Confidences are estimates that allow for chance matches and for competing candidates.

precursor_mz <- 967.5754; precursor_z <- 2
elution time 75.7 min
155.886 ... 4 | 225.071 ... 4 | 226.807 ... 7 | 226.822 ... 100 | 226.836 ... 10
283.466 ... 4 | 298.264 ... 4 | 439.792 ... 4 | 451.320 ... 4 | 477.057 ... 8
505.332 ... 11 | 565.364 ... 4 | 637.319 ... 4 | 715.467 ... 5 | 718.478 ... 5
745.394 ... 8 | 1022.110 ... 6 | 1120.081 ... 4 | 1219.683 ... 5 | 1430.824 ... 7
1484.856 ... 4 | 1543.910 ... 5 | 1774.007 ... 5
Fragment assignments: y1+ (451.320) | y2+ (565.364) | y8+ (1219.683) | b2+ (505.332) | b4+ (715.467)
Plausible peptides:
  [TMTpro]-SLPLPESELVNK[TMTpro] - fairly confident
Modifications: a TMTpro tag on the N-terminus and a TMTpro tag on K12 | Calculated monoisotopic mass: 1933.1381 Da | Error: -1.0 ppm | Explained intensity: 13% | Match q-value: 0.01

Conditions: Proteins were subjected to digestion with trypsin. Which instrument? Orbitrap Fusion Lumos.